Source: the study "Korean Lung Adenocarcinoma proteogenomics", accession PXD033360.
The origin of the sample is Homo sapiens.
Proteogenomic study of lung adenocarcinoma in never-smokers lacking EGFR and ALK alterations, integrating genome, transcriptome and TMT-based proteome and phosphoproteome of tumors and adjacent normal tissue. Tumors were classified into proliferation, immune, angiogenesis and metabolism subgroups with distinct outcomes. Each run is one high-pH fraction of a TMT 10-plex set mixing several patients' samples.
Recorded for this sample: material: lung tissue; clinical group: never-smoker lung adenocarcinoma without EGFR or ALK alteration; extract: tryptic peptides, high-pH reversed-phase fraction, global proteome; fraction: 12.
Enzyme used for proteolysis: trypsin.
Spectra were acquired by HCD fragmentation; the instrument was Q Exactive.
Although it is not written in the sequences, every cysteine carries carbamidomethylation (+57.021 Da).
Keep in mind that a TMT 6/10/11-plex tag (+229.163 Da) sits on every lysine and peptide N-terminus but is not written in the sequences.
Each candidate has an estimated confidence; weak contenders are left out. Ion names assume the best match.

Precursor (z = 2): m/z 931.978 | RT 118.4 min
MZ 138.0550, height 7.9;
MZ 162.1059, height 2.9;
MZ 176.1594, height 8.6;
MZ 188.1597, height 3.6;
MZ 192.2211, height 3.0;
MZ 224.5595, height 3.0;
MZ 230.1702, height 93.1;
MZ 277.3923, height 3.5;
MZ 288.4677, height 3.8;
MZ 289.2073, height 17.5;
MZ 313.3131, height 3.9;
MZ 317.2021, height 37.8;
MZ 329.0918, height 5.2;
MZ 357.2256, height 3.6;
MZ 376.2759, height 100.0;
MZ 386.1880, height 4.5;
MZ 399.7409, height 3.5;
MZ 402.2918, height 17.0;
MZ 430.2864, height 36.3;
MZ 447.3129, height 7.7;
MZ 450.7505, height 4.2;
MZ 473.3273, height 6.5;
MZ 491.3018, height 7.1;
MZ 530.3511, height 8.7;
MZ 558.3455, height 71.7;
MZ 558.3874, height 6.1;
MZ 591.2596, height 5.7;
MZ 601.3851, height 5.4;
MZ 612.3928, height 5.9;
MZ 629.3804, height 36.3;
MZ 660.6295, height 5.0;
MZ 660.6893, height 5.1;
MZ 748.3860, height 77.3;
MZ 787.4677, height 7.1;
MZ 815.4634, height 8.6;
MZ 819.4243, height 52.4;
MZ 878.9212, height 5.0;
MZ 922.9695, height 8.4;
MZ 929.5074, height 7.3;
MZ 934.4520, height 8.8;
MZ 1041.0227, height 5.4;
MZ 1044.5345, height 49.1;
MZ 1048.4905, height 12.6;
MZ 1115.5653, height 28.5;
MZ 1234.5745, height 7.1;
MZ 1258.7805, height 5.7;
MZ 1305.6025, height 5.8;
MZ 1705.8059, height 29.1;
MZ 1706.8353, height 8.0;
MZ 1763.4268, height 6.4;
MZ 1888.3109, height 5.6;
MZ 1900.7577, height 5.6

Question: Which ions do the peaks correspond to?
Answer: 376.2759 y1; 491.3018 y2; 748.3860 y4; 819.4243 y5; 934.4520 y6; 1048.4905 y7; 1234.5745 y8; 1305.6025 y9; 317.2021 b1; 430.2864 b2; 558.3455 b3; 629.3804 b4; 815.4634 b5; 929.5074 b6; 1044.5345 b7; 1115.5653 b8; 289.2073 a1; 402.2918 a2; 530.3511 a3; 601.3851 a4; 787.4677 a5; 922.9695 precursor-H2O++; 230.1702 tag ion

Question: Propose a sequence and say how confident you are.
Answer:
  SLQAWNDAPCDK 0.99

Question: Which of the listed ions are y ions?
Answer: y1, y2, y4, y5, y6, y7, y8 and y9.